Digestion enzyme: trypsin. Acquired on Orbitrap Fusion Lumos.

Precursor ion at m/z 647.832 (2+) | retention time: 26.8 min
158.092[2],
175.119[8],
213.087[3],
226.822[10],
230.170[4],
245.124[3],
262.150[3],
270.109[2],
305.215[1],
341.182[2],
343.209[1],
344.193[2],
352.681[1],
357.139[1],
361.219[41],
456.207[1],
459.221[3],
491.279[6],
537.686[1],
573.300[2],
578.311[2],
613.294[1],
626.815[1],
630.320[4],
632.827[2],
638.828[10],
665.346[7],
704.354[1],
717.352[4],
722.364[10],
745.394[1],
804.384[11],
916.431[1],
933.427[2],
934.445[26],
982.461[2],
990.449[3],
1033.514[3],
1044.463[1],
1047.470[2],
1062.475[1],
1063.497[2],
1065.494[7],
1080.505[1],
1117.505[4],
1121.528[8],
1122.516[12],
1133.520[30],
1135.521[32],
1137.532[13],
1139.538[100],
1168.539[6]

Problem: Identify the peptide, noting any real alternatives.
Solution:
1) (tmtpro)-GESSGPDVSR, secure

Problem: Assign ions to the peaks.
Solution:
y1-NH3	158.092
y1	175.119
y2-NH3	245.124
y2	262.150
internal GPD	270.109
tag ion	305.215
y3-H2O	343.209
y3-NH3	344.193
internal SGPD	357.139
y3	361.219
y4-NH3	459.221
b2	491.279
y5	573.300
b3	578.311
y6-NH3	613.294
y6	630.320
precursor-H2O 2+	638.828
b4	665.346
b5-H2O	704.354
y7	717.352
b5	722.364
y8	804.384
b7-H2O	916.431
y9	933.427
b7	934.445
b8	1033.514